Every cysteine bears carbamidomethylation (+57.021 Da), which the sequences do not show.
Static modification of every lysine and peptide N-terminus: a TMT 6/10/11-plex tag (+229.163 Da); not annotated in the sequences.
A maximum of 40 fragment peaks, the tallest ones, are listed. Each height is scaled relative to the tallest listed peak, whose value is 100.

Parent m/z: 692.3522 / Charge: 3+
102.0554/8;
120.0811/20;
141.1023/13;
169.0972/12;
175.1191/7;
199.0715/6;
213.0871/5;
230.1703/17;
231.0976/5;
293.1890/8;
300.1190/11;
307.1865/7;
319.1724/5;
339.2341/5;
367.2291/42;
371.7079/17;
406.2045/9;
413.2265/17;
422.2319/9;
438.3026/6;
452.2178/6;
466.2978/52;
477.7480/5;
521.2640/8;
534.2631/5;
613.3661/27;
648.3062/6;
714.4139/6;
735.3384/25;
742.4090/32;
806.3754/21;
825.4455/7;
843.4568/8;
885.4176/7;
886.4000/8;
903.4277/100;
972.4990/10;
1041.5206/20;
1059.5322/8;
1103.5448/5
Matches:
- HVFETESLPASNQSSGR (prob. 99%)
Modified residues: only the fixed ones
Mass error: +3.1 ppm
Bond coverage: 15 of 16
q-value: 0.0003
Protein match: Xin actin-binding repeat-containing protein 1 (Xirp1, O70373)
Order taken from the database: S15-G16
Peaks accounted for: 102.0554: imm(E); 120.0811: imm(F); 141.1023: internal PA-CO; 169.0972: internal PA; 175.1191: y1; 213.0871: internal ET-H2O; 230.1703: whole tag; 231.0976: internal ET; 307.1865: b3++; 319.1724: y3; 339.2341: a1; 367.2291: b1; 371.7079: b4++; 406.2045: y4; 413.2265: b5-H2O++; 422.2319: b5++; 438.3026: a2; 452.2178: y9++; 466.2978: b2; 477.7480: b6-H2O++; 521.2640: b7-H2O++; 534.2631: y5; 613.3661: b3; 648.3062: y6; 714.4139: a4; 735.3384: y7; 742.4090: b4; 806.3754: y8; 825.4455: b5-H2O; 843.4568: b5; 885.4176: y9-H2O; 886.4000: y9-NH3; 903.4277: y9; 972.4990: b6; 1041.5206: b7-H2O; 1059.5322: b7; 1103.5448: y11

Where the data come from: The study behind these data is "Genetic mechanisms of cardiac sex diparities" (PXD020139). Species: Mus musculus. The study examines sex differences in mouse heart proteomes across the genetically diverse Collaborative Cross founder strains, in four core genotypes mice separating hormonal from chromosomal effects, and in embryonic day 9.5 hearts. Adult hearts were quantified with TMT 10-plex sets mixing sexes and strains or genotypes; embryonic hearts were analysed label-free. Sample conditions: material: heart; mixed conditions: sexes and strains or genotypes in one TMT set; fraction: 3. Peptides were generated by digestion with trypsin. The peptide ions were fragmented by HCD; the mass spectrometer was Q Exactive HF.